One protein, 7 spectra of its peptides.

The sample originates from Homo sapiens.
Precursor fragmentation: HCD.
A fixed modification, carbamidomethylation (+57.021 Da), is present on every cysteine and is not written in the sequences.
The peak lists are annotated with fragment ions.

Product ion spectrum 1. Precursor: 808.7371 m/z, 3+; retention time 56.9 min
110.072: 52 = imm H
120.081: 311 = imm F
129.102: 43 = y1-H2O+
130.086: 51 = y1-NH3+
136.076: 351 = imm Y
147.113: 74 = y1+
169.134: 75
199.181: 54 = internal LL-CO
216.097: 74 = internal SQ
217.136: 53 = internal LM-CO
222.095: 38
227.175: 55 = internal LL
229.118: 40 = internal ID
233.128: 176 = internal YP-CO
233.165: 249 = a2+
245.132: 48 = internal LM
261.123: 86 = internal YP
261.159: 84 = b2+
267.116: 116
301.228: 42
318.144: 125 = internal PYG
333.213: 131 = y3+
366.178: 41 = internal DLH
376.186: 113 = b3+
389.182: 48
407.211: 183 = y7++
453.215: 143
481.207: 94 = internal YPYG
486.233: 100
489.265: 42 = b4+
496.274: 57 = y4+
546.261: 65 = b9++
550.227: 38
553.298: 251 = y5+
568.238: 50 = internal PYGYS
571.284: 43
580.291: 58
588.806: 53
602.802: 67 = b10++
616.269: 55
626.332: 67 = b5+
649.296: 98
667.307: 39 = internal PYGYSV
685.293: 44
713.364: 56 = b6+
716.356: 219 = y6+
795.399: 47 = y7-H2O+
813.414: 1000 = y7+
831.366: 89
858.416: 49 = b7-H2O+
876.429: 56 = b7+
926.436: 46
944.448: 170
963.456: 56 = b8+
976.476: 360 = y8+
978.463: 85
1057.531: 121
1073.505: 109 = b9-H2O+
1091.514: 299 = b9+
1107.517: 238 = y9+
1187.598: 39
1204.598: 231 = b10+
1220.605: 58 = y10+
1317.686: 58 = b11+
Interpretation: FIDLHSYSQLLMYPYGYSVK
Estimated confidence: 0.99
Other possibilities: none

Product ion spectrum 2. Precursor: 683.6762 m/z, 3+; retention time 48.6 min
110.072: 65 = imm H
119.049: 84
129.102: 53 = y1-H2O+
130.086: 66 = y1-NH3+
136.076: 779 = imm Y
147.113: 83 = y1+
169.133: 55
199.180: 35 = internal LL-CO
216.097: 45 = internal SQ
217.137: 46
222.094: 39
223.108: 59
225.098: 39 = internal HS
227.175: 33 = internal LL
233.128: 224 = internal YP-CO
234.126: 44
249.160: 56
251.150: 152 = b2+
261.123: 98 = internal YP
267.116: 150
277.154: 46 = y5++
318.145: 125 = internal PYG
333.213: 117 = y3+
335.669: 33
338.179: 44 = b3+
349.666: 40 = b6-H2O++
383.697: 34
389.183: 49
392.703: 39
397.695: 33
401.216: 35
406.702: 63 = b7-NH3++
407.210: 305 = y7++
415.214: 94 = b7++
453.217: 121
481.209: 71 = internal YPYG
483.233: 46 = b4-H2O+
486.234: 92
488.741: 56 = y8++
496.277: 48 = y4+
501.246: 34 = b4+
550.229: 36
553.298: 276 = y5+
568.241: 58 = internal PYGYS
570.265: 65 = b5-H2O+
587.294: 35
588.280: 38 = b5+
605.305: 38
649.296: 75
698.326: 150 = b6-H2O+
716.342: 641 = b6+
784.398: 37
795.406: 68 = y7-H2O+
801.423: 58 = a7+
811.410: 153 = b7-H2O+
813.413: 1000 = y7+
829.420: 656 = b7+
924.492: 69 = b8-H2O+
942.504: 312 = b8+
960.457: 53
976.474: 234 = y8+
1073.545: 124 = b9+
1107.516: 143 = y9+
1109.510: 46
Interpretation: LHSYSQLLMYPYGYSVK
Estimated confidence: 0.99
Other possibilities: none

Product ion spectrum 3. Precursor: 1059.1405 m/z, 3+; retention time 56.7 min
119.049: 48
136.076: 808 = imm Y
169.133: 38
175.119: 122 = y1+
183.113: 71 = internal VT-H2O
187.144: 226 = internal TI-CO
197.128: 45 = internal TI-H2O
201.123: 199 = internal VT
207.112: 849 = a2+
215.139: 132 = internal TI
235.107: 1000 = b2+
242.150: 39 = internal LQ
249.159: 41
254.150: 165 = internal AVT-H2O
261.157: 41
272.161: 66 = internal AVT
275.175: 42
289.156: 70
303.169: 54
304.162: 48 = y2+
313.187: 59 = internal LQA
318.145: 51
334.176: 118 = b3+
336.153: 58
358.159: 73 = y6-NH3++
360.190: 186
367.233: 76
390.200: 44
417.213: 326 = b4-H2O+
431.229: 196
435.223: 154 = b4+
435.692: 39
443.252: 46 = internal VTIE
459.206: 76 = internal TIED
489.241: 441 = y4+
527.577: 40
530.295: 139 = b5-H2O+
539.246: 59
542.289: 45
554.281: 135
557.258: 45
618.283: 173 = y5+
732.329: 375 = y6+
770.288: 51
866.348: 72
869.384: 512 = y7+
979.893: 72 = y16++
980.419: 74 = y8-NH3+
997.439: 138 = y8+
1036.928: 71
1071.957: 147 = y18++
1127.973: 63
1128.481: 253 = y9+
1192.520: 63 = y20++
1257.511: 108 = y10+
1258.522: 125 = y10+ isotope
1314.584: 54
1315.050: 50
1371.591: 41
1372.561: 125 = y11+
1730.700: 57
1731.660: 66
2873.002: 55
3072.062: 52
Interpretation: YAVTIEDLQALLDNEDDEMQHNEGQER
Estimated confidence: 0.99
Other possibilities: none

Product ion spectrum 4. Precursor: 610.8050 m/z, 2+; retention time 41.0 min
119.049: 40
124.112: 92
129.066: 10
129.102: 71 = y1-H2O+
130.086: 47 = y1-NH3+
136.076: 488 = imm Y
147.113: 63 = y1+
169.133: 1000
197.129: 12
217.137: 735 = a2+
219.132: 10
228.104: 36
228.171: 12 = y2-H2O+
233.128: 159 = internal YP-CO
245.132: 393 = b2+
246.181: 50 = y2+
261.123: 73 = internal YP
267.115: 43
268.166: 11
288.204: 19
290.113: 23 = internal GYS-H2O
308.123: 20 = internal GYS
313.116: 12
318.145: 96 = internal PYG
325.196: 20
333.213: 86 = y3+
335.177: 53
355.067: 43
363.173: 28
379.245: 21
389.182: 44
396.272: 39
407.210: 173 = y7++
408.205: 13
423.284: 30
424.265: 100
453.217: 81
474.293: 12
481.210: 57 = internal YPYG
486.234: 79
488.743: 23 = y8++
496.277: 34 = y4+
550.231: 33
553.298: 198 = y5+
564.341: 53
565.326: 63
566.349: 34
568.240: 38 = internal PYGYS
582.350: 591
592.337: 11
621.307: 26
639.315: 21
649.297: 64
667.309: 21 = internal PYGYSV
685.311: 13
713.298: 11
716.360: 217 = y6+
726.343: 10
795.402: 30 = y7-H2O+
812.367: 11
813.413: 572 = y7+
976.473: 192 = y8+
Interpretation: LMYPYGYSVK
Estimated confidence: 0.99
Other possibilities: none

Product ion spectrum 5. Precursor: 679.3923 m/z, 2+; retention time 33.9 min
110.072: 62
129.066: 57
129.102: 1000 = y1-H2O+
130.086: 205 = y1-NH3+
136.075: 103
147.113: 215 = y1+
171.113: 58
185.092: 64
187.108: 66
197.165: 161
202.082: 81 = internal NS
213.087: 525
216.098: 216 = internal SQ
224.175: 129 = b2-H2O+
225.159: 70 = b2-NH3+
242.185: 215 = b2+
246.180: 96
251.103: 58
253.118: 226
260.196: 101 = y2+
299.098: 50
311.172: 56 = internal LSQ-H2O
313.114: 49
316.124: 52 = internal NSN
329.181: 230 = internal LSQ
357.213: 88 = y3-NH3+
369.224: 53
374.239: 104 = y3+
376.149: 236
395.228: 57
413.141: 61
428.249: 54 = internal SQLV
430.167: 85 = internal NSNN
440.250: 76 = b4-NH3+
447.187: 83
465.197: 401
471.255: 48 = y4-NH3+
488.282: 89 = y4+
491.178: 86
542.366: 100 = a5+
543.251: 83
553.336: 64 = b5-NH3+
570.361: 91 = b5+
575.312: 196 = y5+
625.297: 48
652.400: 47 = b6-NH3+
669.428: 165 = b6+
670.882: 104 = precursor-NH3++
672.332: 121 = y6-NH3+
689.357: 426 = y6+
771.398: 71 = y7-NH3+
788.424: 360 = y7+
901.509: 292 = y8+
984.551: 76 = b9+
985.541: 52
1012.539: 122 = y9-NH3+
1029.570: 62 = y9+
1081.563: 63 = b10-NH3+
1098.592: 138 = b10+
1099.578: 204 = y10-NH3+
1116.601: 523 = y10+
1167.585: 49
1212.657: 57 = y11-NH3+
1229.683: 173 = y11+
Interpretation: KLSQLVNSNNLK
Estimated confidence: 0.99
Other possibilities: none

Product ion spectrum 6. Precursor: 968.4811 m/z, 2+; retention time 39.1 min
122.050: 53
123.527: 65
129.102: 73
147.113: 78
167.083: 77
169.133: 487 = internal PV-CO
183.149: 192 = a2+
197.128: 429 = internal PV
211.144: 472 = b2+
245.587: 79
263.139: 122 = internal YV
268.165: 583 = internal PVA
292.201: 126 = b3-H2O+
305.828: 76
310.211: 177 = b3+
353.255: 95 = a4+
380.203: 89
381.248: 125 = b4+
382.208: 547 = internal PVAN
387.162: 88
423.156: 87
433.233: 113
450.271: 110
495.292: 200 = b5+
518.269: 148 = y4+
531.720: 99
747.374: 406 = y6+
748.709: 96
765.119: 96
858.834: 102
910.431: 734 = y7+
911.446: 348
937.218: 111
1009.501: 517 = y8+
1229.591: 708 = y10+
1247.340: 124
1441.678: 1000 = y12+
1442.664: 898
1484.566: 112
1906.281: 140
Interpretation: LPVANPDGYVYTQTQNR
Estimated confidence: 0.99
Other possibilities: none

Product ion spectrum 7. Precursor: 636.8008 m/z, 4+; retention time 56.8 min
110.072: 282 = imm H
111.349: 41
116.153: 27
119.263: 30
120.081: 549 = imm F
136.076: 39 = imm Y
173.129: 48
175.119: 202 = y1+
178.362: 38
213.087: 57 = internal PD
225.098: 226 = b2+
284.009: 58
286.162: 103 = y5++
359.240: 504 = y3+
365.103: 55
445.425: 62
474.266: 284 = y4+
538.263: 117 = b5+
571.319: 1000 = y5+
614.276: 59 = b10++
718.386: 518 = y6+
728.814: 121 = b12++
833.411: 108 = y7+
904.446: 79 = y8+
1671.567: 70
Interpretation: HSLEAIYHEM[Oxidation]DNIAADFPDLAR
Estimated confidence: 0.99
Other possibilities: none

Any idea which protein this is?
Carboxypeptidase A4 (CPA4, Q9UI42).

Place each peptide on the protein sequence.
KLSQLVNSNNLK (39-50), YAVTIEDLQALLDNEDDEMQHNEGQER (87-113), HSLEAIYHEMDNIAADFPDLAR (124-145), LPVANPDGYVYTQTQNR (220-236), FIDLHSYSQLLMYPYGYSVK (304-323), LHSYSQLLMYPYGYSVK (307-323), LMYPYGYSVK (314-323).

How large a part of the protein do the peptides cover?
Residues covered: 98; residues in the protein: 421; coverage: 23%.